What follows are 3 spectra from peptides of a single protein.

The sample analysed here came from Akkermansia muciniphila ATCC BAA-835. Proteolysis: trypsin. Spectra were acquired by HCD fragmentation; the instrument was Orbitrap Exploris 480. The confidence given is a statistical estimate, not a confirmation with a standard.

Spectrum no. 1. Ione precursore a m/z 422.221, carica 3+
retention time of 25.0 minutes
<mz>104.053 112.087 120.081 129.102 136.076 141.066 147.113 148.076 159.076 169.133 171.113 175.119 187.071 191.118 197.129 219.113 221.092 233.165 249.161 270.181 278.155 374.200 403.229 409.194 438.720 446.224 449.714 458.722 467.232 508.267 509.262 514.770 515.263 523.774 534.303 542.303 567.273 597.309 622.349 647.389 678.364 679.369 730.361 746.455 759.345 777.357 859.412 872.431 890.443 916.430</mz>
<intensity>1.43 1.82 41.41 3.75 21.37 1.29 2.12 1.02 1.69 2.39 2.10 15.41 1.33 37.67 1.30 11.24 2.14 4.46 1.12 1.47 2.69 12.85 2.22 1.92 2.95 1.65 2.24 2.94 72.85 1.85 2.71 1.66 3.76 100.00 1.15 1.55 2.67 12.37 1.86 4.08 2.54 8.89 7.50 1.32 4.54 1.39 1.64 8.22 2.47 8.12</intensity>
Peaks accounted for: immonium M (104.053) | immonium R-NH3 (112.087) | immonium F (120.081) | internal GE-CO (159.076) | internal IG (171.113) | y1 (175.119) | internal GE (187.071) | a2 (191.118) | b2 (219.113) | y6^2 (374.200) | y3 (403.229) | y7^2 (438.720) | y8-NH3^2 (458.722) | y8^2 (467.232) | y9-H2O^2 (514.770) | y9-NH3^2 (515.263) | y9^2 (523.774) | y4-NH3 (542.303) | y10^2 (597.309) | y6-NH3 (730.361) | y7-NH3 (859.412) | y8-NH3 (916.430)
First choice: AFIGEGMRLDR [almost certain, 99%]

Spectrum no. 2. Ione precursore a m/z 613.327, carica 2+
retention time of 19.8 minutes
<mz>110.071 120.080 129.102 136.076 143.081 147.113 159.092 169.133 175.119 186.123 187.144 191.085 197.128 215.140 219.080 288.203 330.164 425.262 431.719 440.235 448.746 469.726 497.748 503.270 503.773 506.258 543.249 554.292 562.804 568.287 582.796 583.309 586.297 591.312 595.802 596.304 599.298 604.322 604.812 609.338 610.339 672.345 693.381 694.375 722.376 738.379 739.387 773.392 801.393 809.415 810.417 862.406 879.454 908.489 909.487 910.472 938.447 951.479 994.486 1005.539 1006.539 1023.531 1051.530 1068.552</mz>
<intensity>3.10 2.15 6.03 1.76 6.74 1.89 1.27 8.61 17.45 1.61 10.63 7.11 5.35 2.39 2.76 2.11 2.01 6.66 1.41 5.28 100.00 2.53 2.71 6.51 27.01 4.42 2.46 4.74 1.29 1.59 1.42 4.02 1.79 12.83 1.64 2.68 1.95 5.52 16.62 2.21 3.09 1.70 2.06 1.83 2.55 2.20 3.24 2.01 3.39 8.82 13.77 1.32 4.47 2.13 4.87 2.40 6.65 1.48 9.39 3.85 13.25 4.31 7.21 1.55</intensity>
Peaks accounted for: immonium H (110.071) | immonium W (159.092) | y1 (175.119) | a2 (187.144) | b2-H2O (197.128) | b2 (215.140) | y2 (288.203) | b3 (330.164) | y3 (425.262) | y6-NH3^2 (440.235) | y6^2 (448.746) | b7^2 (469.726) | y7-NH3^2 (497.748) | y7^2 (506.258) | y8-NH3^2 (554.292) | y8^2 (562.804) | prec-H2O^2 (604.322) | prec-NH3^2 (604.812) | b5 (672.345) | y5-NH3 (693.381) | a6 (773.392) | b6 (801.393) | y6-NH3 (879.454) | b7 (938.447) | y7-NH3 (994.486) | a8 (1023.531) | b8 (1051.530)
First choice: TLDWREHIR [almost certain, 99%]

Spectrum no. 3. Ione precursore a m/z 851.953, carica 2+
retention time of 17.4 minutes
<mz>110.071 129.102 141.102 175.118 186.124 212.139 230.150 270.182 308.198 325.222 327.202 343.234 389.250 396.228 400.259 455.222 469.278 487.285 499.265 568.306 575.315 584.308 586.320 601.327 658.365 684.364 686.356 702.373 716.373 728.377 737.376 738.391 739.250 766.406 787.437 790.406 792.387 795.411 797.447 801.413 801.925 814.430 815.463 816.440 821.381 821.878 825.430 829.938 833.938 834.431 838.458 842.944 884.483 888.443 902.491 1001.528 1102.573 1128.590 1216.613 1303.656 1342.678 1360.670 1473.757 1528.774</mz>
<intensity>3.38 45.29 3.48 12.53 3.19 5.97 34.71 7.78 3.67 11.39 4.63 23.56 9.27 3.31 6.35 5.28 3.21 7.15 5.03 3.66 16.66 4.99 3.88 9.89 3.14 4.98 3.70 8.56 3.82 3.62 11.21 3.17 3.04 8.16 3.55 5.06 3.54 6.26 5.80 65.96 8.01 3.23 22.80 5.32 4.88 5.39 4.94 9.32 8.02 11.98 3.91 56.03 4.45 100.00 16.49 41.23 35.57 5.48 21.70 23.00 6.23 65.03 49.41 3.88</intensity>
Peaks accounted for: y1 (175.118) | b2-H2O (212.139) | b2 (230.150) | b3-H2O (325.222) | b3 (343.234) | y3 (389.250) | b4 (400.259) | b5-H2O (469.278) | b5 (487.285) | y5 (575.315) | b6-NH3 (584.308) | b6 (601.327) | b7-H2O (684.364) | y6-H2O (686.356) | b7 (702.373) | y14-H2O^2 (728.377) | y14^2 (737.376) | b8-H2O (797.447) | y7 (801.413) | b8 (815.463) | prec-H2O^2 (842.944) | b9-H2O (884.483) | y8 (888.443) | b9 (902.491) | y9 (1001.528) | y10 (1102.573) | b11 (1128.590) | y11 (1216.613) | y12 (1303.656) | y13-H2O (1342.678) | y13 (1360.670) | y14 (1473.757) | b15 (1528.774)
First choice: TKLGSNTISPEGETIR [almost certain, 99%]

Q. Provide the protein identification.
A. DNA topoisomerase (ATP-hydrolyzing) (Amuc_1194, B2URD4).

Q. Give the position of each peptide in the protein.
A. TLDWREHIR (10-18), TKLGSNTISPEGETIR (312-327), AFIGEGMRLDR (562-572).

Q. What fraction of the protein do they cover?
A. Covered: 36 of 613 residues = 6%.